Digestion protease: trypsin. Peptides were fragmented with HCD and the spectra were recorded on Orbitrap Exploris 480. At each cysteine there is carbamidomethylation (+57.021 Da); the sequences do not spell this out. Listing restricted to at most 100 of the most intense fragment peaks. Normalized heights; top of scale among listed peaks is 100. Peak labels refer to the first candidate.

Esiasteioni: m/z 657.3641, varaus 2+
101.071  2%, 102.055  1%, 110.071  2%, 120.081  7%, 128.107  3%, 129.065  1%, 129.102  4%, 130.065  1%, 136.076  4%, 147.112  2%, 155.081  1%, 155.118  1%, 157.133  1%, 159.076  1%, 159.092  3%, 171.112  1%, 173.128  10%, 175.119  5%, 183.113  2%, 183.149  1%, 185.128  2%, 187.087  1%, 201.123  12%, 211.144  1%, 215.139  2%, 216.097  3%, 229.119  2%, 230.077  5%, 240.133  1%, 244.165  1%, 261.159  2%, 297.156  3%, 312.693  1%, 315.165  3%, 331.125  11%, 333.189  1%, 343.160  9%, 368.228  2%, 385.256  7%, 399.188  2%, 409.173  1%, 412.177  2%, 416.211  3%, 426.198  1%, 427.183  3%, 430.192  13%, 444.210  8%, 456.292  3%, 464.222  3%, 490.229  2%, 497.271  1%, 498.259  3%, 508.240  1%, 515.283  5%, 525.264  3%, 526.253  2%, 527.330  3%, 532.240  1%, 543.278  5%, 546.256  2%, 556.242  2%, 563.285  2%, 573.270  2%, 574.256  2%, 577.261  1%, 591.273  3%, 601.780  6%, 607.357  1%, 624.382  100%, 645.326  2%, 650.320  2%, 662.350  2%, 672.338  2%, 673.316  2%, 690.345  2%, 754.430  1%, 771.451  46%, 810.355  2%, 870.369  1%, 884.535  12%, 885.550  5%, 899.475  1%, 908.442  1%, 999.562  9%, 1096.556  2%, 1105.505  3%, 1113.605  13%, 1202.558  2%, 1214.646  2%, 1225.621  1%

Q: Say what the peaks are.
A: 120.081 is imm. F; 173.128 is a2+; 175.119 is y1+; 183.113 is b2-H2O+; 183.149 is internal PL-CO; 201.123 is b2+; 211.144 is internal PL; 216.097 is internal TN; 229.119 is internal DL; 230.077 is internal ND; 240.133 is internal PAA; 261.159 is internal LF; 297.156 is b3-H2O+; 312.693 is y6++; 315.165 is b3+; 331.125 is internal TND; 343.160 is internal NDL; 368.228 is y3-NH3+; 385.256 is y3+; 430.192 is b4+; 444.210 is internal TNDL; 456.292 is y4+; 490.229 is internal NDLF; 515.283 is a5+; 525.264 is b5-H2O+; 526.253 is b5-NH3+; 527.330 is y5+; 543.278 is b5+; 607.357 is y6-NH3+; 624.382 is y6+; 662.350 is a6+; 672.338 is b6-H2O+; 673.316 is b6-NH3+; 690.345 is b6+; 754.430 is y7-NH3+; 771.451 is y7+; 884.535 is y8+; 999.562 is y9+; 1113.605 is y10+; 1214.646 is y11+

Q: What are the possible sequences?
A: VTNDLFPAAPLR - firm, 99%

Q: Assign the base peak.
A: m/z 624.382, ion y6+, the last 6 residues (PAAPLR), charge 1+.

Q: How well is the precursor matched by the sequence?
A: The error is -0.2 ppm, given a calculated m/z of 657.3642.

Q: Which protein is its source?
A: Exodeoxyribonuclease III (xthA, Q1MAJ3, Rhizobium johnstonii), residues 39 to 50; number of other genes with the same peptide: 11.